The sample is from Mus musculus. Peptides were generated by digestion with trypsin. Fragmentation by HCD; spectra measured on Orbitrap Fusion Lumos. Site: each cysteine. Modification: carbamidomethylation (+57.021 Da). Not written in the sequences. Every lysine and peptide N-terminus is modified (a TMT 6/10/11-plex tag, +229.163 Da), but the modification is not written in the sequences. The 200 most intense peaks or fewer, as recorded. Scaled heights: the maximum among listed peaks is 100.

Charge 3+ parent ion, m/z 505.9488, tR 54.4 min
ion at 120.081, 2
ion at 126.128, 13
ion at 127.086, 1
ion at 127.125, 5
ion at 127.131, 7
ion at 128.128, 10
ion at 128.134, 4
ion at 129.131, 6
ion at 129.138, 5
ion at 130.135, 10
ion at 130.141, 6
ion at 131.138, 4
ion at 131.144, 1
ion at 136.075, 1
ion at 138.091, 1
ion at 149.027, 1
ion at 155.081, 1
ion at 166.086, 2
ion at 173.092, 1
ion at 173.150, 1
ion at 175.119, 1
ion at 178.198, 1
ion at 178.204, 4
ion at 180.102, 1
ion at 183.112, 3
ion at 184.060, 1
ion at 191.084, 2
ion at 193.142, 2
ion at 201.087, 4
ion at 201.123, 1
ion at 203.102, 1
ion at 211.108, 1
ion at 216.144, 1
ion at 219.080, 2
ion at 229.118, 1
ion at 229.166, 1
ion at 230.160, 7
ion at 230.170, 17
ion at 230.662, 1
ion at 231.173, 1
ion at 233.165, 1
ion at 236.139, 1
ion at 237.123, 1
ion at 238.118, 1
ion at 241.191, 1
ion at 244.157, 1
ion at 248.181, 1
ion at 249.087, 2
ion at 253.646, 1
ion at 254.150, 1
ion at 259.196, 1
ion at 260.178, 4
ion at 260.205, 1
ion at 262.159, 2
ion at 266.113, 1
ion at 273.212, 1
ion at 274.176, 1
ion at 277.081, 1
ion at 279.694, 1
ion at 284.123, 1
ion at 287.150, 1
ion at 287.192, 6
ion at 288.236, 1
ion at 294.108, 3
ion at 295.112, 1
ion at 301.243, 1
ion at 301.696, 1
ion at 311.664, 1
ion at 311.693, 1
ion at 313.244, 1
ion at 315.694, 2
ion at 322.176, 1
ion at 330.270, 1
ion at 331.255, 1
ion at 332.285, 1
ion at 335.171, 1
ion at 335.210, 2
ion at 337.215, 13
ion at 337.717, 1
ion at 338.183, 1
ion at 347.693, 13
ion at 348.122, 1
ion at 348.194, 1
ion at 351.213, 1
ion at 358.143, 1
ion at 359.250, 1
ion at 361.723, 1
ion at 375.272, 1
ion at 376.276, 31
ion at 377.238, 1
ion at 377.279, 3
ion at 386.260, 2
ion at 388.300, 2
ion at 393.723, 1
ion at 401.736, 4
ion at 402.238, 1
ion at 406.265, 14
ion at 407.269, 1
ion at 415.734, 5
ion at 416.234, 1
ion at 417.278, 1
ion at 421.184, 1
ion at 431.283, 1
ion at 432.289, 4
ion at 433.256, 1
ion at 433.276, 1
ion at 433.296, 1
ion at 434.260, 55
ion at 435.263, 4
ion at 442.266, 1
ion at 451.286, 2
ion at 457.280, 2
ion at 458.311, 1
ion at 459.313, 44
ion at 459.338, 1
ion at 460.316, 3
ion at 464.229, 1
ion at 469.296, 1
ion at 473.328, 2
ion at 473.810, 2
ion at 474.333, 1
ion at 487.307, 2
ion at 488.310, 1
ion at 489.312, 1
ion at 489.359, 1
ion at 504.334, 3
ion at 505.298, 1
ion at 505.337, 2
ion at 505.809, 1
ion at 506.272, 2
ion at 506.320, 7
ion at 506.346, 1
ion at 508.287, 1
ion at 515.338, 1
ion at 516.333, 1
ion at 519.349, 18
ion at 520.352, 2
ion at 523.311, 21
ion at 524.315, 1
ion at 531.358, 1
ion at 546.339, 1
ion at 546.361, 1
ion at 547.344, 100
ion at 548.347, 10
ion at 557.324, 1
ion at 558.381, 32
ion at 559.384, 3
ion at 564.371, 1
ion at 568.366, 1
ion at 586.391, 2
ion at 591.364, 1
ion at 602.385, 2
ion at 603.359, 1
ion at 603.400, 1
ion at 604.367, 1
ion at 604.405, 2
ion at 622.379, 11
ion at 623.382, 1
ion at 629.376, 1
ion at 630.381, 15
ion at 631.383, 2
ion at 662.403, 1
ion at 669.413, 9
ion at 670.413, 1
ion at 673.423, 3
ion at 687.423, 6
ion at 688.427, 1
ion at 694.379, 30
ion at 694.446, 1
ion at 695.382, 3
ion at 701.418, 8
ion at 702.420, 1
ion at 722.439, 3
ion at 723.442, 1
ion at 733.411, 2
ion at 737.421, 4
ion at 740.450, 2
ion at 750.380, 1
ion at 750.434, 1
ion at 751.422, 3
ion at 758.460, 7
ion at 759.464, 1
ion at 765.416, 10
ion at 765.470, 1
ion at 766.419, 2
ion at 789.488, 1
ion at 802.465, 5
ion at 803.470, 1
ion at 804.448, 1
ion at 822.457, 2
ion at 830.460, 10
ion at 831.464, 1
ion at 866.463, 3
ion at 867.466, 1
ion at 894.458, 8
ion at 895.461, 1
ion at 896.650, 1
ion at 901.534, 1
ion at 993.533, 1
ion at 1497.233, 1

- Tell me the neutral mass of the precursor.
  1514.825 Da, obtained as 3 × (m/z − 1.00728).

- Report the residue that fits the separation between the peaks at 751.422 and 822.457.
  Observed difference: 71.035. Matching residue: alanine (A). Residue mass: 71.037.

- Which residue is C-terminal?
  Lysine (K).

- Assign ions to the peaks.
  376.276 y1, 523.311 y2, 262.159 y2++, 622.379 y3, 311.693 y3++, 751.422 y4, 822.457 y5, 287.192 b1, 434.260 b2, 547.344 b3, 694.379 b4, 765.416 b5, 894.458 b6, 993.533 b7, 359.250 y1-NH3, 459.313 y2-CH4SO, 505.298 y2-H2O, 230.160 y2-CH4SO++, 253.646 y2-NH3++, 558.381 y3-CH4SO, 604.367 y3-H2O, 279.694 y3-CH4SO++, 687.423 y4-CH4SO, 733.411 y4-H2O, 758.460 y5-CH4SO, 804.448 y5-H2O, 630.381 b4-CH4SO, 701.418 b5-CH4SO, 830.460 b6-CH4SO, 259.196 a1, 406.265 a2, 519.349 a3, 737.421 a5, 866.463 a6, 173.092 internal AE-CO, 191.084 internal M(+15.99)A-CO, 201.087 internal AE, 201.123 internal EV-CO, 211.108 internal EV-H2O, 219.080 internal M(+15.99)A, 229.118 internal EV, 348.122 internal M(+15.99)AE, 120.081 imm. F, 230.170 cleaved tag, 126.128 tag reporter, 127.125 tag reporter, 127.131 tag reporter, 128.128 tag reporter, 128.134 tag reporter, 129.131 tag reporter, 129.138 tag reporter, 130.135 tag reporter, 130.141 tag reporter, 131.138 tag reporter, 131.144 tag reporter, 230.662 y2-CH4SO++ iso1, 231.173 cleaved tag iso1, 377.279 y1 iso1, 407.269 a2 iso1, 435.263 b2 iso1, 460.316 y2-CH4SO iso1, 520.352 a3 iso1, 524.315 y2 iso1, 548.347 b3 iso1, 559.384 y3-CH4SO iso1, 623.382 y3 iso1, 631.383 b4-CH4SO iso1, 688.427 y4-CH4SO iso1, 695.382 b4 iso1, 702.420 b5-CH4SO iso1, 759.464 y5-CH4SO iso1, 766.419 b5 iso1, 831.464 b6-CH4SO iso1, 867.466 a6 iso1, 895.461 b6 iso1

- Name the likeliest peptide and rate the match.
  GFIM(+15.99)AEVM(+15.99)K 99%

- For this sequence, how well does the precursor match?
  The deviation from the calculated m/z of 505.9487 is +0.2 ppm.

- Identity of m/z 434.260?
  The annotation at m/z 434.260 is b2, which stands for the first 2 residues (GF), charge 1+.

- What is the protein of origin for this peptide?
  Obg-like ATPase 1 (Ola1, Q9CZ30), residues 341 to 349 (shared; other genes: 1).